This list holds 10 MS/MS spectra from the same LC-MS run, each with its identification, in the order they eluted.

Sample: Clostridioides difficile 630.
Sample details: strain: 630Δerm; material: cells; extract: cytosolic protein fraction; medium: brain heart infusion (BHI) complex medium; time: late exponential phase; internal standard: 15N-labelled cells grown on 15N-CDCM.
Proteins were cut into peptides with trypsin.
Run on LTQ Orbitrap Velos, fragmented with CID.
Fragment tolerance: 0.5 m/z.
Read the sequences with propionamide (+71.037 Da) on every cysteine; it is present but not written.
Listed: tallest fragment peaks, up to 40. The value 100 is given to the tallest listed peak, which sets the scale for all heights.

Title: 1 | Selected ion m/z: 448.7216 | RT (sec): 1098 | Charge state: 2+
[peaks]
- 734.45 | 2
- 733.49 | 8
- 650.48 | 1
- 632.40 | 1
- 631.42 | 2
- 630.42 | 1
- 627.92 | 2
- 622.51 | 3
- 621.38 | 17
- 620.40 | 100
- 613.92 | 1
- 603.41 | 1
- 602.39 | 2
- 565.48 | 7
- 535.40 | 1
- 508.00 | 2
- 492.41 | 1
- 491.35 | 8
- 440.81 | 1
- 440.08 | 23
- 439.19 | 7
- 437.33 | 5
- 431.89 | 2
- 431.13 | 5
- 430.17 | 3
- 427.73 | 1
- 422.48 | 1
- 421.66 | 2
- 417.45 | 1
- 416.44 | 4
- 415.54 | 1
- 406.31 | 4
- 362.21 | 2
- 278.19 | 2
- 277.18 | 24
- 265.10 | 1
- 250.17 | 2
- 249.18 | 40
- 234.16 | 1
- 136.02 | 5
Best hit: YLEEQSK
Posterior probability: 0.99
Close rivals: none found
Modified residues: none
Elemental formula: C39H61N9O15
Mass error: -0.1 ppm
Intensity explained: 77%
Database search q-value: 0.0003
Protein match: UPF0371 protein CD630_08980 (CD630_08980, Q18A92)
Fragment annotation:
620.40: y5
249.18: a2
277.18: b2
440.08: prec-H2O^2+
621.38: y5 isotope
491.35: y4
733.49: y6
406.31: b3
602.39: y5-H2O
734.45: y6 isotope
492.41: y4 isotope

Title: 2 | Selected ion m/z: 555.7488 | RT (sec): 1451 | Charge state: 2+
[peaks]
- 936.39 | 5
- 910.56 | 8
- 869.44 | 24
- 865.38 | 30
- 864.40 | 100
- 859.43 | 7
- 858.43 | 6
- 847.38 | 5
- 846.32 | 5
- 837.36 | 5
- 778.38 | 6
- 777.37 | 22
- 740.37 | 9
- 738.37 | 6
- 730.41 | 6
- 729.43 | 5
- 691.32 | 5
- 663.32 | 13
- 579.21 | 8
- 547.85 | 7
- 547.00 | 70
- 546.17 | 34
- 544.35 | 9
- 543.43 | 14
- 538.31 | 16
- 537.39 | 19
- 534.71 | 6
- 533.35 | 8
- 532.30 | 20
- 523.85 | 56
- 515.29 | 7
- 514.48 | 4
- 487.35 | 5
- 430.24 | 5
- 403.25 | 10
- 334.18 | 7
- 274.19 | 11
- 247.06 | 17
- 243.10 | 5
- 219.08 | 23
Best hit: M(ox)VSNMEEVR
Posterior probability: 0.99
Close rivals: none found
Modified residues: oxidation on M1
Elemental formula: C43H75N13O17S2
Mass error: -1.3 ppm
Intensity explained: 60%
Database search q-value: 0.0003
Protein match: Glutamine--fructose-6-phosphate aminotransferase [isomerizing] (glmS, Q18CK9)
Fragment annotation:
864.40: y7
547.00: prec-H2O^2+
865.38: y7 isotope
219.08: a2
777.37: y6
532.30: y4
247.06: b2
663.32: y5
274.19: y2
403.25: y3
579.21: b5
533.35: y4 isotope
515.29: y4-NH3
334.18: b3
778.38: y6 isotope
846.32: y7-H2O
691.32: b6-NH3
837.36: b7
936.39: b8
430.24: b4-H2O

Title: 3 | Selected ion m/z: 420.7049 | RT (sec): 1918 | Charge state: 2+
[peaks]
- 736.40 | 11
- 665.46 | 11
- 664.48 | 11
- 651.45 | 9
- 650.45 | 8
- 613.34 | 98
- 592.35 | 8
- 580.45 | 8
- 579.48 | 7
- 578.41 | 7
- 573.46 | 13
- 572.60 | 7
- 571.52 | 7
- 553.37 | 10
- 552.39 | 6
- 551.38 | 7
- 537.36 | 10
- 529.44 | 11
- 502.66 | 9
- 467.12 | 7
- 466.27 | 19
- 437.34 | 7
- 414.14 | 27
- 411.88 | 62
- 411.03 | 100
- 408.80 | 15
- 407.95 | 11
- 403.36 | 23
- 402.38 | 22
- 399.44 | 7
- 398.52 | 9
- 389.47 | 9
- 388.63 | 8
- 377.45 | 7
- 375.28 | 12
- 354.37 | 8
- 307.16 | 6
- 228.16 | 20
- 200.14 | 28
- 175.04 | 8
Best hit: NLFM(ox)GSR
Posterior probability: 0.95
Close rivals: none found
Modified residues: oxidation on M4
Elemental formula: C35H57N11O11S
Mass error: -0.9 ppm
Intensity explained: 31%
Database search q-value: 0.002
Protein match: Glutamate--tRNA ligase (gltX, Q18CD6)
Fragment annotation:
613.34: y5
200.14: a2
228.16: b2
466.27: y4
375.28: b3
175.04: y1
579.48: b5
551.38: a5
467.12: y4 isotope
307.16: y5^2+

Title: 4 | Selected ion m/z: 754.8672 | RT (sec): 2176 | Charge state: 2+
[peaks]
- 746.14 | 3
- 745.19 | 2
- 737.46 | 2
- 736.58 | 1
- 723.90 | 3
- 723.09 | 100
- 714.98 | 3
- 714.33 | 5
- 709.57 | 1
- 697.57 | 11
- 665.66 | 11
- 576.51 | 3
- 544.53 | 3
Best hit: DIENNQAM(ox)VFRR
Posterior probability: 0.90
Close rivals: none found
Modified residues: oxidation on M8
Elemental formula: C62H101N21O21S
Mass error: -0.2 ppm
Intensity explained: 13%
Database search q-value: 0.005
Protein match: Proline--tRNA ligase 2 (proS2, Q18CD7)
Fragment annotation:
697.57: y11^2+
714.33: b6
576.51: y9^2+

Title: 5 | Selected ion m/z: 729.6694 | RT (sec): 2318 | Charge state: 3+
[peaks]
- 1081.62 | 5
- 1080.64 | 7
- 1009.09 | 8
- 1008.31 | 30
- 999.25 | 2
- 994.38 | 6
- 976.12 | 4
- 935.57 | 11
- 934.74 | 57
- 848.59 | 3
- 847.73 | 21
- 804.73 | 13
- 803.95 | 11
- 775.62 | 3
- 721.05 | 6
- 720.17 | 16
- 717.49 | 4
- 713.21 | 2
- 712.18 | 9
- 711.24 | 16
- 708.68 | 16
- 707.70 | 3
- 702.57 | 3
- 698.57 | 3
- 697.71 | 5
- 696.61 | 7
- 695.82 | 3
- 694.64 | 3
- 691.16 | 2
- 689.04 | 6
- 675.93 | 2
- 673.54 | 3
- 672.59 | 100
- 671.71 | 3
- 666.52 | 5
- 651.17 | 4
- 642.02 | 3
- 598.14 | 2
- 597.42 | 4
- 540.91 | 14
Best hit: TAM(ox)CSGEGGILPEEKEASYK
Posterior probability: 0.90
Close rivals: none found
Modified residues: oxidation on M3
Elemental formula: C91H147N23O35S2
Mass error: -0.3 ppm
Intensity explained: 64%
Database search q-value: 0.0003
Protein match: Oxidative stress glutamate synthase (CD630_08280, Q18A21)
Fragment annotation:
672.59: y18^3+
934.74: y17^2+
1008.31: y18^2+
847.73: y16^2+
711.24: y13^2+
540.91: y9^2+
803.95: y15^2+
1080.64: y9
994.38: b10
1081.62: y9 isotope
775.62: y14^2+

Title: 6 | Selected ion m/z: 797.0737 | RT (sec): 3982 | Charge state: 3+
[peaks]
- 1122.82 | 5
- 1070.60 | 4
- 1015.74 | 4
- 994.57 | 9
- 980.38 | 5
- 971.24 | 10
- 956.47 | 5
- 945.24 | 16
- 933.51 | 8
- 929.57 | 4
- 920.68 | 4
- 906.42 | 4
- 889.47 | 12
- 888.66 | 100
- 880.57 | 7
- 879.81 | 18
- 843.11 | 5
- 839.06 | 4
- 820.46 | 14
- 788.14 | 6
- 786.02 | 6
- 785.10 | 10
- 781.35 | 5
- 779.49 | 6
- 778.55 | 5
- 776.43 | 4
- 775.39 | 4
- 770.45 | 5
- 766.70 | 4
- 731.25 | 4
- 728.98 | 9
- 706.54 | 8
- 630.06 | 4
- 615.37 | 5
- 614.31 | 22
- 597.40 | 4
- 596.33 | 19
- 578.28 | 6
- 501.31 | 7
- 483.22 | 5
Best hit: SGGTVVIPM(ox)ASDPDIINGAFANVK
Posterior probability: 0.90
Close rivals: none found
Modified residues: oxidation on M9
Elemental formula: C104H169N27O35S
Mass error: -0.1 ppm
Intensity explained: 66%
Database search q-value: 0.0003
Protein match: ABC-type transport system, oligopeptide-family solute-binding protein (appA, Q183A6)
Fragment annotation:
888.66: y17^2+
614.31: b7
596.33: b7-H2O
945.24: y18^2+
820.46: y8
971.24: b20-H2O^2+
728.98: b15^2+
994.57: y19^2+
706.54: y7
933.51: y9
501.31: b6
578.28: y5
483.22: b6-H2O
615.37: b7 isotope
597.40: b7-H2O isotope
630.06: y12^2+
929.57: b10
906.42: b19^2+

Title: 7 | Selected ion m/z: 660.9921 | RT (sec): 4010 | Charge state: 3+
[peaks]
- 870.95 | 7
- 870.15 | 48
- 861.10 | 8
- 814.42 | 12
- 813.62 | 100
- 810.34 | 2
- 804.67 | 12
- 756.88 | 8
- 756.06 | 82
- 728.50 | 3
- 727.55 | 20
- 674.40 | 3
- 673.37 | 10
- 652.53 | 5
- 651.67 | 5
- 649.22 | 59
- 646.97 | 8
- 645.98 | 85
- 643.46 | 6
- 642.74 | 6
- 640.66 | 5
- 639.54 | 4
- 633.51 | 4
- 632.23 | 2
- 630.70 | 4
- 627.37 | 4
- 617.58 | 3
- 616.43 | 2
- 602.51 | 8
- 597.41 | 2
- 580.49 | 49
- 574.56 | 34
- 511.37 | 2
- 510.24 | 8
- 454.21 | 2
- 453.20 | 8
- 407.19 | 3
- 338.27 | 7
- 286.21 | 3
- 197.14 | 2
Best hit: EILDGYSDEEEIKEAIK
Posterior probability: 0.90
Close rivals: none found
Modified residues: none
Elemental formula: C86H137N19O34
Mass error: -1.5 ppm
Intensity explained: 70%
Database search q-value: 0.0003
Protein match: DNA-directed RNA polymerase subunit beta (rpoB, Q18CF1)
Fragment annotation:
813.62: y14^2+
645.98: y11^2+
756.06: y13^2+
580.49: y15^3+
870.15: y15^2+
727.55: y12^2+
804.67: y14-H2O^2+
673.37: b6-H2O
453.20: b4-H2O
861.10: y15-H2O^2+ or b15^2+
602.51: y10^2+
510.24: b5-H2O
338.27: b3-H2O
674.40: b6-H2O isotope
511.37: b5-H2O isotope
454.21: b4-H2O isotope

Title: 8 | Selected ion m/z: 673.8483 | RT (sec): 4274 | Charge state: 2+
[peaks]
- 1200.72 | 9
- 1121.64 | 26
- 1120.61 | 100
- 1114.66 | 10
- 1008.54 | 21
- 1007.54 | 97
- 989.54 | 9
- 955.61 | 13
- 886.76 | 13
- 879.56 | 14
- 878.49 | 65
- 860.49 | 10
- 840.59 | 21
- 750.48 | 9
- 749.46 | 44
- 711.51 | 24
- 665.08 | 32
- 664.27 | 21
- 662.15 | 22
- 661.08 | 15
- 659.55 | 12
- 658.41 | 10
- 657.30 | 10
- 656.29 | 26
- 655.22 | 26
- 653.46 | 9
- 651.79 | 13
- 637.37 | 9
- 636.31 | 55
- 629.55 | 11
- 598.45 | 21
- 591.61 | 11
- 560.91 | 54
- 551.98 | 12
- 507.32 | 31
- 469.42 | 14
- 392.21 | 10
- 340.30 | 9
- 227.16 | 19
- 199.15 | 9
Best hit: LLIEELEDNMK
Posterior probability: 0.99
Close rivals: none found
Modified residues: none
Elemental formula: C58H99N13O21S
Mass error: +1.6 ppm
Intensity explained: 78%
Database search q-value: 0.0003
Fragment annotation:
1120.61: y9
1007.54: y8
878.49: y7
636.31: y5
560.91: y9^2+
749.46: y6
665.08: prec-H2O^2+
507.32: y4
1121.64: y9 isotope
711.51: b6
840.59: b7
1008.54: y8 isotope
598.45: b5
227.16: b2
469.42: b4
879.56: y7 isotope
955.61: b8
551.98: y9-H2O^2+
392.21: y3
860.49: y7-H2O
989.54: y8-H2O
1200.72: b10
637.37: y5 isotope
199.15: a2
340.30: b3
750.48: y6 isotope

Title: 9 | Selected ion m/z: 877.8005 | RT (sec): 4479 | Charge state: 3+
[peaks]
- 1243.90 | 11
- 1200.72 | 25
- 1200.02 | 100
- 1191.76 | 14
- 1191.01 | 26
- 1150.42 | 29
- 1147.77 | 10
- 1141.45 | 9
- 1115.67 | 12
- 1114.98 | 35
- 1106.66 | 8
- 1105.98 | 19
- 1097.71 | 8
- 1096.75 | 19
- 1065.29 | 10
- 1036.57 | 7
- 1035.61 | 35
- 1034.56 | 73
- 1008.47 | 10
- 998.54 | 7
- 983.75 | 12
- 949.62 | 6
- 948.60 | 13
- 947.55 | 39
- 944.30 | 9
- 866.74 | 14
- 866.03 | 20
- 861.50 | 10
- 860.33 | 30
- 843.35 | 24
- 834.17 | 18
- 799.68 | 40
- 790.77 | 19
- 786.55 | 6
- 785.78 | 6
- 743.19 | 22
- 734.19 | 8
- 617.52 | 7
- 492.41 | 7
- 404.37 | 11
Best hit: FKESPAPIILATDTLSSDQNVAVSK
Posterior probability: 0.99
Close rivals: none found
Modified residues: none
Elemental formula: C116H191N29O40
Mass error: -0.2 ppm
Intensity explained: 75%
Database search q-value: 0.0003
Protein match: Precursor of the S-layer proteins (slpA, Q183M8)
Fragment annotation:
1200.02: b23^2+
1034.56: y10
799.68: b15^2+
947.55: y9
1114.98: b21^2+
1035.61: y10 isotope
860.33: y8
1150.42: b22^2+
843.35: b16^2+
743.19: b14^2+
790.77: b15-H2O^2+
1096.75: b10
834.17: b16-H2O^2+
948.60: y9 isotope
983.75: b9
404.37: y4
1065.29: b20^2+
1147.77: y11
1008.47: b19^2+
861.50: y8 isotope
944.30: b18^2+
734.19: b14-H2O^2+
1097.71: b10 isotope
617.52: y6

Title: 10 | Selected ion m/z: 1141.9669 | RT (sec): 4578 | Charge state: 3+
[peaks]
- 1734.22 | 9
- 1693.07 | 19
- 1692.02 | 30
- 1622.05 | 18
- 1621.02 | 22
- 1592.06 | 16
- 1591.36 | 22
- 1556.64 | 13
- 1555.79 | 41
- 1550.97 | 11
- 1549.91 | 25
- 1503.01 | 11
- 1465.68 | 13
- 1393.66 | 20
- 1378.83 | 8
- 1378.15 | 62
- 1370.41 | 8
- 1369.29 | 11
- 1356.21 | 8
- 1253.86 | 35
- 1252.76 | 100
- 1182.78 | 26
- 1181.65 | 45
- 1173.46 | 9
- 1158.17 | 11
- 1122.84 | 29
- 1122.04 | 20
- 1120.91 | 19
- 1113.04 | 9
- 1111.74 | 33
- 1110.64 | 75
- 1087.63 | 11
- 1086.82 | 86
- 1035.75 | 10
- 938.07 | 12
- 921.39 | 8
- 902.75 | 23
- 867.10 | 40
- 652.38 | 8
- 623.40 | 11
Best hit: NISLEIPLSVAGQAGVAAPVANVAAPVASAAAEVAPK
Posterior probability: 0.90
Close rivals: none found
Modified residues: none
Elemental formula: C152H255N41O48
Mass error: +0.5 ppm
Intensity explained: 78%
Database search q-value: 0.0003
Protein match: D-proline reductase proprotein prdA (prdA, Q17ZY9)
Fragment annotation:
1252.76: y14
1086.82: b23^2+
1110.64: y12
1378.15: y31^2+
1181.65: y13
1555.79: y34^2+ or b34^2+
867.10: y19^2+
1253.86: y14 isotope
1111.74: y12 isotope
1692.02: b18
1182.78: y13 isotope
1549.91: b16
902.75: y20^2+
1591.36: b35^2+
1621.02: b17
1393.66: b14
1122.04: b24^2+
1693.07: b18 isotope
1622.05: b17 isotope
938.07: y21^2+
1550.97: b16 isotope
652.38: b6-H2O